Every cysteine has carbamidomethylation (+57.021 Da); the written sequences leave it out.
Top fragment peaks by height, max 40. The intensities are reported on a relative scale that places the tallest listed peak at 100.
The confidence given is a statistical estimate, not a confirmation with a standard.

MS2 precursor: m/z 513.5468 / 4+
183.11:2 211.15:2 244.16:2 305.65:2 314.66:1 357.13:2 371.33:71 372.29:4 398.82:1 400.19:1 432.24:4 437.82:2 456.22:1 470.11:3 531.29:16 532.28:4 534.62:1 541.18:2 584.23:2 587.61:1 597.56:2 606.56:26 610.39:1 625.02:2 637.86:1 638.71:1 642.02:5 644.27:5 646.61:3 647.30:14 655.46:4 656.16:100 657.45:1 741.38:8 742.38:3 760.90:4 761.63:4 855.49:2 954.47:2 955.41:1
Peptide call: DQIVKRELATGVPIVYHL
Confidence: very strong, 99%
Modifications: none; Chemical formula: C94H155N25O26; Calculated mass: 2050.1575 Da; Precursor error: +0.3 ppm; Matched intensity: 55%; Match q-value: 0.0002; Protein match: Phosphoglycerate mutase (gpm1, P36623); Taxon: Schizosaccharomyces pombe; Measured neutral mass: 2050.158 Da; Stretches of unproven order: D1-G11, Y16-L18
Labelled peaks:
432.24: y3
531.29: y4
644.27: y5
741.38: y6
606.56: b11^2+
470.11: b13^3+
760.90: b14^2+
656.16: b12^2+ or y12^2+
532.28: y4 13C
742.38: y6 13C

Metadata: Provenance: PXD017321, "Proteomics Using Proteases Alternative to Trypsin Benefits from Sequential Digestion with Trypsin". Taxon: Schizosaccharomyces pombe OY26. Conditions of this sample: strain: oy26; material: whole cell lysate; extract: in-gel digest with AspN. Protein cleavage by Asp-N. MS/MS on LTQ Orbitrap Elite, fragmentation by CID. Low-resolution MS/MS; allow 0.5 m/z on fragment masses.